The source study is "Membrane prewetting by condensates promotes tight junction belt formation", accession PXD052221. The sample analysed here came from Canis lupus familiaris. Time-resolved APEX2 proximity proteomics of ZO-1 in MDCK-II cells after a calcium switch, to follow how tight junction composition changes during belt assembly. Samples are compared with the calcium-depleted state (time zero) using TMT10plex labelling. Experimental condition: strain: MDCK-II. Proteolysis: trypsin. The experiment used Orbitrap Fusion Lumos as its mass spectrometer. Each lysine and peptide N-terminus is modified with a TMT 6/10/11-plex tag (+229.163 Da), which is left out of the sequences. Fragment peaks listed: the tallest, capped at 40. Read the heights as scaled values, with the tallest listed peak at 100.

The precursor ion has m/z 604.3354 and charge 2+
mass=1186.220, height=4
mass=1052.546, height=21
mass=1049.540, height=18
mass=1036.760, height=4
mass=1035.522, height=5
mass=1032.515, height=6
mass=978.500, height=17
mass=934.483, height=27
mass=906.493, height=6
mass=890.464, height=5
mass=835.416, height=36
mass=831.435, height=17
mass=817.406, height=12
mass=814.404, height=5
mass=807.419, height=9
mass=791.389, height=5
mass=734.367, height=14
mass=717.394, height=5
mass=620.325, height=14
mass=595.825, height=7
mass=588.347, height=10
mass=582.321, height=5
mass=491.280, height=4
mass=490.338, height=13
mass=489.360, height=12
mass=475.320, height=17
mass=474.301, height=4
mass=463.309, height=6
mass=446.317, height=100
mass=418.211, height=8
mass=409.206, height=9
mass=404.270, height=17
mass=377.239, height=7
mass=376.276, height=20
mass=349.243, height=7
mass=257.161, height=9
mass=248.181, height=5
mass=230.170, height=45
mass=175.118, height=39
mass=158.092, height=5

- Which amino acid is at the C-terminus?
  Residue: arginine (R).

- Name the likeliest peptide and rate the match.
  FNENTVVR [99%]

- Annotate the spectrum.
  175.118: y1 +R | 474.301: y4 +TVV | 588.347: y5 +N | 717.394: y6 +E | 831.435: y7 +N | 377.239: b1 +F | 491.280: b2 +N | 620.325: b3 +E | 734.367: b4 +N | 835.416: b5 +T | 934.483: b6 +V | 158.092: y1-NH3 | 257.161: y2-NH3 | 814.404: y7-NH3 | 817.406: b5-H2O | 349.243: a1 | 807.419: a5 | 906.493: a6 | 595.825: precursor-NH3(2+) | 230.170: intact tag

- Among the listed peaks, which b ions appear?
  b1, b2, b3, b4, b5 and b6.

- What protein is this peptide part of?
  Galectin (LGALS9, A0A8C0T666), residues 272 to 279; the same sequence is also encoded elsewhere (other genes: 1).

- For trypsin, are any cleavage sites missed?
  None present.